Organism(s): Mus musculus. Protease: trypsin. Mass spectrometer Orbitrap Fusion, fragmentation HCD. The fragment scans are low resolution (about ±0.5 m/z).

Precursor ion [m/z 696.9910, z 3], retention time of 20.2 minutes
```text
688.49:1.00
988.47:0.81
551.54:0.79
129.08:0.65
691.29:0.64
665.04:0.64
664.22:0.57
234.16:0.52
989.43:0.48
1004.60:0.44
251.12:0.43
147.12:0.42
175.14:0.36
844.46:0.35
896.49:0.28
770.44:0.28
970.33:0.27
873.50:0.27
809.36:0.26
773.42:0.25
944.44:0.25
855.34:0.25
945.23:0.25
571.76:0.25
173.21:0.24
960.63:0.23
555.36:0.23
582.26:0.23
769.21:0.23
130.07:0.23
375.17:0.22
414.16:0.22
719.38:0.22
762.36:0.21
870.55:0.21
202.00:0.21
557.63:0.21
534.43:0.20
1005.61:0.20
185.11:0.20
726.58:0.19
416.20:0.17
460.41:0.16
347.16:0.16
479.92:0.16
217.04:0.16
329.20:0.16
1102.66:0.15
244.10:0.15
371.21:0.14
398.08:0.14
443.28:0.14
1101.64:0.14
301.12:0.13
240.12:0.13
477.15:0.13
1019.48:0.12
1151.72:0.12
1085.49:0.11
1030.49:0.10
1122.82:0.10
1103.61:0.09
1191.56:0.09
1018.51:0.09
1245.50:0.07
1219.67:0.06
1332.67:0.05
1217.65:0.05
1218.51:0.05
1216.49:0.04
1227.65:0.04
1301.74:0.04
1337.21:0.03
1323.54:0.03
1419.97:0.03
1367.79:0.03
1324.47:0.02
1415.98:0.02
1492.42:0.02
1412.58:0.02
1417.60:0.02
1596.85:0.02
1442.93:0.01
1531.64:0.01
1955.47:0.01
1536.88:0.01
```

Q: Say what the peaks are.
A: y_1 at 147.12 | y_2 at 234.16 | y_3 at 347.16 | y_4 at 460.41 | y_7 at 773.42 | y_8 at 844.46 | y_10 at 1004.60 | y_11 at 1101.64 | y_11++ at 551.54 | y_12 at 1216.49 | y_15 at 1531.64 | b_2 at 244.10 | b_8 at 873.50 | b_9 at 988.47 | b_10 at 1085.49 | b_11++ at 571.76 | b_12 at 1245.50 | y_1-H2O at 129.08 | y_2-NH3 at 217.04 | y_3-H2O at 329.20 | y_4-NH3 at 443.28 | b_8-H2O at 855.34 | b_9-H2O at 970.33 | b_10-H2O++ at 534.43 | b_14-H2O at 1412.58 | parent-H2O+++ at 691.29 | b_9 iso1 at 989.43 | y_10 iso1 at 1005.61

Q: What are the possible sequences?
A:
1. ENSRAEGEDPGCANQALISK | 99%

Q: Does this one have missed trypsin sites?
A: 1 in total, after R4.

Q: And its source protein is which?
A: Rho GTPase-activating protein 23 (Arhgap23, Q69ZH9), residues 801 to 820.